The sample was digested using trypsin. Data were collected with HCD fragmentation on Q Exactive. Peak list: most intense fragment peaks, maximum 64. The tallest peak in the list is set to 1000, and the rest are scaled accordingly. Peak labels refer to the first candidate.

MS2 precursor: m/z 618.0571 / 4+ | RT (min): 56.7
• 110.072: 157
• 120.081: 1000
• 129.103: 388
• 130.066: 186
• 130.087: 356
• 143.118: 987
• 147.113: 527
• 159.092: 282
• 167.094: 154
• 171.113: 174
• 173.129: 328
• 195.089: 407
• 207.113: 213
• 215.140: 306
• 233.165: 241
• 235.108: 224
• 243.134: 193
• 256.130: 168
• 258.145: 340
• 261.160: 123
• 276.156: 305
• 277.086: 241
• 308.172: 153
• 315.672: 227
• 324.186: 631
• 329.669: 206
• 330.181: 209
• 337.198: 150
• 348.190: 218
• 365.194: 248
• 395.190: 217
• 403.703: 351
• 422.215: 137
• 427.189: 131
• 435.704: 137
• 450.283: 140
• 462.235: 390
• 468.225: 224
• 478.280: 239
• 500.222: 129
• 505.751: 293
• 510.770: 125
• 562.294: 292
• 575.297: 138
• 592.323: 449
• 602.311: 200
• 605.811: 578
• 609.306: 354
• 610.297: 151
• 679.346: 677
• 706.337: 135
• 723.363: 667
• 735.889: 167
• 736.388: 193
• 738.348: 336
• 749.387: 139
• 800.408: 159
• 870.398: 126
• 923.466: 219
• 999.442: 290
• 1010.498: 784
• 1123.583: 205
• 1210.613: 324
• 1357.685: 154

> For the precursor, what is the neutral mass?
A neutral mass of 2468.199 Da follows from (m/z − 1.00728) × 4.

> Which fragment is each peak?
147.11 y1+ +K, 276.16 y2+ +E, 462.24 y3+ +W, 609.31 y4+ +F, 738.35 y5+ +E, 923.47 y6+ +K(cam), 1010.50 y7+ +S, 505.75 y7++, 1123.58 y8+ +I, 562.29 y8++, 1210.61 y9+ +S, 605.81 y9++, 1357.69 y10+ +F, 679.35 y10++, 735.89 y11++ +L, 800.41 y12++ +E, 171.11 b2+ +GL, 365.19 b4+ +GH, 478.28 b5+ +I, 592.32 b6+ +N, 723.36 b7+ +M, 870.40 b8+ +M(ox), 435.70 b8++, 999.44 b9+ +E, 500.22 b9++, 129.10 y1-H2O+, 130.09 y1-NH3+, 258.15 y2-H2O+, 575.30 b6-NH3+, 706.34 b7-NH3+, 427.19 b8-NH3++, 143.12 a2+, 337.20 a4+, 450.28 a5+, 167.09 int. GH-CO, 195.09 int. GH, 207.11 int. FS-CO, 215.14 int. EL-CO, 233.17 int. LF-CO, 235.11 int. FS, 243.13 int. EL, 261.16 int. LF, 277.09 int. M(ox)E, 308.17 int. LGH, 330.18 int. LFS-H2O, 348.19 int. LFS, 422.22 int. GHIN, 110.07 H immonium, 120.08 F immonium, 159.09 W immonium, 736.39 y11++ isotope

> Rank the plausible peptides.
GLGHINMM(ox)ELFSISK(cam)EFWEK
Assignment confidence: 90%

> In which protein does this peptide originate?
Phosphoenolpyruvate carboxykinase, cytosolic [GTP] (PCK1, P35558), residues 568 to 587.